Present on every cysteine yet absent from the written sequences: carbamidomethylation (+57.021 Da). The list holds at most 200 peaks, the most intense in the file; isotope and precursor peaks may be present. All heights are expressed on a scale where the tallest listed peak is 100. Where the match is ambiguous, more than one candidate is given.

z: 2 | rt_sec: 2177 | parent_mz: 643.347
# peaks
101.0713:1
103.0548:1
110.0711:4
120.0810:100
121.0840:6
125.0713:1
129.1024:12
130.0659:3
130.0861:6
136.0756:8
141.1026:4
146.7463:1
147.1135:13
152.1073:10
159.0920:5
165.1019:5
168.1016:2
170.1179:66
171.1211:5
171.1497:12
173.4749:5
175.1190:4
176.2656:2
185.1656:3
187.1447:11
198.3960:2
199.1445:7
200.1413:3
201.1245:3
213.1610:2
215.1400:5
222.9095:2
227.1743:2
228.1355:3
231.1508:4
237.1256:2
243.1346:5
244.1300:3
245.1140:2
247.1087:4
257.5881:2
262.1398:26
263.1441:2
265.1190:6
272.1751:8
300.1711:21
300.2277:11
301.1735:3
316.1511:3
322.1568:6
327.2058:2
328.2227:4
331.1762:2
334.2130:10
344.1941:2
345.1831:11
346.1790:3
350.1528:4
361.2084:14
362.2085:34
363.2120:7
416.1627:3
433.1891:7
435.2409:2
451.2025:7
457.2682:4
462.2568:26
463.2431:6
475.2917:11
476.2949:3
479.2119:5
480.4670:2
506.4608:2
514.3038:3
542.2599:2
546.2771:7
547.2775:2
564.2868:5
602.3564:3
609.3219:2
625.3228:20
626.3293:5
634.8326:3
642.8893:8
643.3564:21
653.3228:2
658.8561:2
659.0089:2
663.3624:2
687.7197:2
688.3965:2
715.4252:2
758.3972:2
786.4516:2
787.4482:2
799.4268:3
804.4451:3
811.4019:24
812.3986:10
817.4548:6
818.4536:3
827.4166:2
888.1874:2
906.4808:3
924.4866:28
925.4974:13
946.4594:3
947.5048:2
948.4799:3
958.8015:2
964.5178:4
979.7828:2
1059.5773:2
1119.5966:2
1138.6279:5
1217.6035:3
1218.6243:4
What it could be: {"FK[hydroxyisobutyryl]LWYTVDK": "90%"}
Mods: hydroxyisobutyrylation on K2
Intensity explained: 63%
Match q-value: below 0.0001
Protein match: NADH-cytochrome b5 reductase 3 (Cyb5r3, Q9DCN2)
Residues: 233-241
Protein's organism: Mus musculus
Residues whose order the peaks leave open: none
Explained peaks: 147.1135 [y1+]; 262.1398 [y2+]; 361.2084 [y3+]; 462.2568 [y4+]; 625.3228 [y5+]; 811.4019 [y6+]; 924.4866 [y7+]; 1138.6279 [y8+]; 362.2085 [b2+]; 475.2917 [b3+]; 463.2431 [b6++]; 129.1024 [y1-H2O+]; 130.0861 [y1-NH3+]; 244.1300 [y2-H2O+]; 245.1140 [y2-NH3+]; 906.4808 [y7-H2O+]; 344.1941 [b2-H2O+]; 345.1831 [b2-NH3+]; 334.2130 [a2+]; 634.8326 [precursor-NH3++]; 201.1245 [internal-TV]; 237.1256 [internal-YT-CO]; 247.1087 [internal-YT-H2O]; 265.1190 [internal-YT]; 272.1751 [internal-LW-CO]; 300.1711 [internal-LW]; 300.2277 [internal-K[hydroxyisobutyryl]L-CO]; 316.1511 [internal-TVD]; 322.1568 [internal-WY-CO]; 328.2227 [internal-K[hydroxyisobutyryl]L]; 350.1528 [internal-WY]; 433.1891 [internal-WYT-H2O]; 451.2025 [internal-WYT]; 479.2119 [internal-YTVD]; 514.3038 [internal-K[hydroxyisobutyryl]LW]; 564.2868 [internal-LWYT]; 120.0810 [imm. F]; 136.0756 [imm. Y]; 159.0920 [imm. W]; 121.0840 [imm. F iso1]; 263.1441 [y2+ iso1]; 301.1735 [internal-LW iso1]; 363.2120 [b2+ iso1]; 476.2949 [b3+ iso1]; 626.3293 [y5+ iso1]; 812.3986 [y6+ iso1]; 925.4974 [y7+ iso1]

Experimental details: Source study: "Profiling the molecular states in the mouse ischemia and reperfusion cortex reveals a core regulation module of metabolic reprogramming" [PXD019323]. The specimen is from Mus musculus. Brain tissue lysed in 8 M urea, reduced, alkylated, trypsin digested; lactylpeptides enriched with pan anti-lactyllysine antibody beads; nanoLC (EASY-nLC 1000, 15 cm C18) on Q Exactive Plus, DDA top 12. Cleaved with trypsin. Setup: Q Exactive Plus, HCD.